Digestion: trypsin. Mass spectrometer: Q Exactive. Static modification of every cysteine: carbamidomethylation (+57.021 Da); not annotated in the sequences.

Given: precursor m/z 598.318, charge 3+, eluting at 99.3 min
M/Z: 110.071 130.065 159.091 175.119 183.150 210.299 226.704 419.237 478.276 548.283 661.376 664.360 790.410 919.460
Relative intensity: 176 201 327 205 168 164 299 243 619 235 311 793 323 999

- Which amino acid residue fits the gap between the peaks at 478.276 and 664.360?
  Observed difference: 186.084. Matching residue: tryptophan (W). Residue mass: 186.079.

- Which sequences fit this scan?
  HLVQWPIEELEMLR
Reliability: high, 99%

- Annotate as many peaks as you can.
  919.460 -> y7+ | 664.360 -> b5+ | 478.276 -> b4+ | 159.091 -> imm W | 790.410 -> y6+ | 661.376 -> y5+ | 419.237 -> y3+ | 548.283 -> y4+ | 175.119 -> y1+ | 110.071 -> imm H

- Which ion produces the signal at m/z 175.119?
  The signal at m/z 175.119 is annotated y1+: the last residue (R), charge 1+.

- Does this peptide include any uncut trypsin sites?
  It has none.

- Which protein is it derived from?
  Beta-fructofuranosidase (A0A3Q7IMP2), residues 915 to 928.

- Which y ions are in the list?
  y1, y3, y4, y5, y6 and y7.